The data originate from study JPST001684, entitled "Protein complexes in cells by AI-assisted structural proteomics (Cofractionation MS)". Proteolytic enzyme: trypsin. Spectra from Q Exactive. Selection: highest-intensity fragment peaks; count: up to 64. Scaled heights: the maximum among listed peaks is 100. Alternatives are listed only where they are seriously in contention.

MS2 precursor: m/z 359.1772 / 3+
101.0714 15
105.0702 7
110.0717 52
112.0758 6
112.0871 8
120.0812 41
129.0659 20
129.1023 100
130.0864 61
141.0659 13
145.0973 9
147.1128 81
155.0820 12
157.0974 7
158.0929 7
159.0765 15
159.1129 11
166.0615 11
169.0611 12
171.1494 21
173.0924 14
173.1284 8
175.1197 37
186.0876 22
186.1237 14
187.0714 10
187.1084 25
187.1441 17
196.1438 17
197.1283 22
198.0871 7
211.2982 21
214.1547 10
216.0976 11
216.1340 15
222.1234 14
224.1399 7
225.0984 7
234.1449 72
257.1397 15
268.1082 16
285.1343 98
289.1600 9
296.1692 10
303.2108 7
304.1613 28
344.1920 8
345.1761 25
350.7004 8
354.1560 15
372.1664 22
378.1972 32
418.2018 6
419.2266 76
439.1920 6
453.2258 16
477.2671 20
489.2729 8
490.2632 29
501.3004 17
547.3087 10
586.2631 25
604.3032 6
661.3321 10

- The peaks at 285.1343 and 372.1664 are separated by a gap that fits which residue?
  Delta = 87.0321; match: serine (S) (residue mass 87.0320).

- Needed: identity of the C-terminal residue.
  Residue: lysine (K).

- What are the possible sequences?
  FHSVDAGQSK
ID confidence: 99%

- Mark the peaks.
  {"101.0714": "imm. Q", "110.0717": "imm. H", "120.0812": "imm. F", "129.0659": "internal-AG", "129.1023": "y1-H2O", "130.0864": "y1-NH3", "147.1128": "y1", "158.0929": "internal-GQ-CO", "159.0765": "internal-DA-CO", "159.1129": "internal-SV-CO", "173.0924": "y3-NH3++", "186.0876": "internal-GQ", "187.0714": "internal-DA", "187.1084": "internal-SV", "198.0871": "internal-QS-H2O", "216.0976": "internal-QS", "216.1340": "y2-H2O", "225.0984": "internal-HS", "234.1449": "y2", "257.1397": "a2", "285.1343": "b2", "344.1920": "y3-H2O", "345.1761": "y3-NH3", "354.1560": "b3-H2O", "372.1664": "b3", "419.2266": "y4", "439.1920": "internal-HSVD", "453.2258": "b4-H2O", "490.2632": "y5", "586.2631": "b5"}

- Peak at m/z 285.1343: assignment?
  The annotation at m/z 285.1343 is b2, which stands for the first 2 residues (FH), charge 1+.

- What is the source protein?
  Thymidylate kinase (tmk, P37537), residues 183 to 192.

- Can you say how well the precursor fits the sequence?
  The calculated m/z comes out at 359.1771, for an error of +0.3 ppm.

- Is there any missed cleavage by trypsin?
  It has none.